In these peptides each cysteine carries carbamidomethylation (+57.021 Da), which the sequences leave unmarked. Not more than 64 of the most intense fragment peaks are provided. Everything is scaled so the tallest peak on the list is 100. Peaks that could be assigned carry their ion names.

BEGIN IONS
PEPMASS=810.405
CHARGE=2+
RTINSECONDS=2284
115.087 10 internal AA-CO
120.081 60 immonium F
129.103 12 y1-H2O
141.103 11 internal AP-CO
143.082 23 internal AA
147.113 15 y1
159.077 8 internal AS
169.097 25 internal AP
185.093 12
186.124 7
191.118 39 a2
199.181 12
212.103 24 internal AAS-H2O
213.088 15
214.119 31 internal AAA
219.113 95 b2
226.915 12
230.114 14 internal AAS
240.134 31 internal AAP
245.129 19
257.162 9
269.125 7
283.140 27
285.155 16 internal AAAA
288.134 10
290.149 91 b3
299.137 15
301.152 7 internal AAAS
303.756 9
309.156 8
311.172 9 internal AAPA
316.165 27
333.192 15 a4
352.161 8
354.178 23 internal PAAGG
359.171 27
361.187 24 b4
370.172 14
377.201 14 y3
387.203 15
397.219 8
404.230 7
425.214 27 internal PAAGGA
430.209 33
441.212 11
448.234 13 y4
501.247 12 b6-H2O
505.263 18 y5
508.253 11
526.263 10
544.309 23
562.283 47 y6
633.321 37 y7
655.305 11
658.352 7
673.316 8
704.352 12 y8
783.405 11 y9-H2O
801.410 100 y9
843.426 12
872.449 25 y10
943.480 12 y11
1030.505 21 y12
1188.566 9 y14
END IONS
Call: FAAAASASAAPAAGGATEK 0.99
Modified residues: none; Intensity explained: 70%; Bond coverage: 15 of 18; Protein: Large ribosomal subunit protein uL10 (RpLP0, P19889); Location: 275-293; Organism: Drosophila melanogaster; Measured neutral mass: 1618.795 Da; Stretches of unproven order: F1-A2, S6-A7, T17-E18

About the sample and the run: Source species: Drosophila melanogaster. Recorded for this sample: extract: affinity pull-down. Enzyme: trypsin. Run on Q Exactive, fragmented with HCD.